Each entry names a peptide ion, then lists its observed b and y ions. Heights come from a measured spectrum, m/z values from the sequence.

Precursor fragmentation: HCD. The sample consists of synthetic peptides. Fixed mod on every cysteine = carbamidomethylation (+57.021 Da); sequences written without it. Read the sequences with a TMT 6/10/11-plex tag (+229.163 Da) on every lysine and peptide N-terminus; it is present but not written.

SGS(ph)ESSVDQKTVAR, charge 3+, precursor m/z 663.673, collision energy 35
[175.119, 410] "y1"
[246.156, 60] "y2"
[317.202, 70] "b1"
[345.224, 30] "y3"
[374.224, 50] "b2"
[446.272, 50] "y4"
[466.298, 999] "y6++"
[523.811, 60] "y7++"
[616.862, 90] "y9++"
[660.378, 200] "y10++"
[724.899, 160] "y11++"
[907.951, 50] "b13++"
[1058.424, 40] "b8"

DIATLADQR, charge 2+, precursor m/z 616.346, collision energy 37
[175.119, 120] "y1"
[303.178, 999] "y2"
[345.197, 250] "b1"
[418.204, 10] "y3"
[458.281, 140] "b2"
[489.242, 10] "y4"
[529.318, 180] "b3"
[630.366, 250] "b4"
[703.373, 30] "y6"
[743.450, 150] "b5"
[774.410, 80] "y7"
[814.487, 100] "b6"
[887.495, 140] "y8"
[929.514, 420] "b7"
[1057.573, 30] "b8"

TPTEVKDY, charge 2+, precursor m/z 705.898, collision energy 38
[331.218, 999] "b1"
[529.318, 50] "b3"
[540.792, 60] "y7++"
[557.847, 130] "b6++"
[615.361, 529] "b7++"
[654.366, 240] "y3"
[658.361, 200] "b4"
[753.434, 170] "y4"
[757.429, 110] "b5"
[882.477, 90] "y5"
[983.525, 100] "y6"
[1080.578, 739] "y7"

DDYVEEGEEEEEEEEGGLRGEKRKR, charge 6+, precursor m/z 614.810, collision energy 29
[175.119, 90] "y1"
[345.197, 50] "b1"
[349.250, 40] "y4+++"
[460.224, 500] "b2"
[523.372, 70] "y4++"
[539.014, 150] "y10+++"
[582.028, 150] "y11+++"
[623.287, 999] "b3"
[625.043, 190] "y12+++"
[668.057, 310] "y13+++"
[711.071, 400] "y14+++"
[722.356, 539] "b4"
[754.085, 330] "y15+++"
[797.099, 300] "y16+++"
[840.114, 130] "y17+++"
[851.398, 330] "b5"
[902.135, 100] "y19+++"
[980.441, 50] "b6"
[1037.463, 40] "b7"

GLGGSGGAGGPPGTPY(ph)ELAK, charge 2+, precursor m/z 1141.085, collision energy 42
[287.192, 589] "b1"
[376.276, 999] "y1"
[400.276, 360] "b2"
[447.313, 569] "y2"
[457.297, 300] "b3"
[514.319, 240] "b4"
[560.397, 320] "y3"
[601.351, 220] "b5"
[658.372, 200] "b6"
[689.440, 140] "y4"
[715.394, 450] "b7"
[786.431, 340] "b8"
[843.452, 460] "b9"
[900.474, 829] "b10"
[997.526, 90] "b11"
[1029.522, 250] "y6"
[1094.579, 10] "b12"
[1130.570, 30] "y7"
[1151.601, 80] "b13"
[1187.591, 30] "y8"
[1252.648, 110] "b14"
[1284.644, 50] "y9"
[1381.697, 30] "y10"

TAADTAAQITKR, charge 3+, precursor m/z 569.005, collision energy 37
[175.119, 280] "y1"
[266.692, 40] "y2++"
[317.216, 20] "y3++"
[331.218, 150] "b1"
[373.758, 30] "y4++"
[402.255, 130] "b2"
[437.787, 50] "y5++"
[473.292, 220] "b3"
[508.824, 60] "y7++"
[532.377, 20] "y2"
[559.348, 999] "y8++"
[588.319, 869] "b4"
[616.862, 90] "y9++"
[633.424, 150] "y3"
[652.380, 190] "y10++"
[687.899, 470] "y11++"
[689.367, 440] "b5"
[746.509, 120] "y4"
[760.404, 460] "b6"
[765.948, 410] "b11++"
[831.441, 320] "b7"
[874.567, 110] "y5"
[945.604, 180] "y6"
[959.500, 260] "b8"
[1016.641, 130] "y7"
[1072.584, 60] "b9"
[1117.689, 80] "y8"
[1232.716, 90] "y9"
[1303.753, 50] "y10"

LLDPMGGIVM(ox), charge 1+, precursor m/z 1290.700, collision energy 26
[343.254, 50] "b1"
[456.338, 80] "b2"
[571.365, 999] "b3"
[668.418, 20] "b4"
[720.342, 220] "y7"
[799.459, 160] "b5"
[835.369, 40] "y8"
[856.480, 100] "b6"
[913.501, 110] "b7"
[948.453, 30] "y9"
[1026.586, 410] "b8"
[1125.654, 549] "b9"

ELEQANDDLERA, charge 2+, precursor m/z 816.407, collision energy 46
[246.156, 320] "y2"
[359.213, 999] "b1"
[375.199, 60] "y3"
[472.297, 480] "b2"
[488.283, 410] "y4"
[601.339, 619] "b3"
[603.310, 170] "y5"
[718.337, 20] "y6"
[729.398, 330] "b4"
[800.435, 80] "b5"
[832.380, 40] "y7"
[903.417, 30] "y8"
[914.478, 30] "b6"
[1029.505, 40] "b7"
[1031.475, 10] "y9"
[1144.532, 70] "b8"

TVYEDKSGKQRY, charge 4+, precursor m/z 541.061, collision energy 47
[182.081, 100] "y1"
[331.218, 849] "b1"
[338.182, 80] "y2"
[430.286, 999] "b2"
[440.764, 30] "y5++"
[442.275, 150] "y7+++"
[466.241, 60] "y3"
[480.617, 40] "y8+++"
[484.280, 100] "y6++"
[523.631, 70] "y9+++"
[566.001, 60] "b9+++"
[593.350, 519] "b3"
[597.842, 80] "b6++"
[608.687, 120] "b10+++"
[641.358, 30] "b7++"
[662.909, 60] "y7++"
[669.869, 60] "b8++"
[722.392, 260] "b4"
[784.943, 130] "y9++"
[837.419, 589] "b5"
[866.475, 80] "y10++"
[880.520, 40] "y5"
[916.009, 100] "y11++"
[967.552, 80] "y6"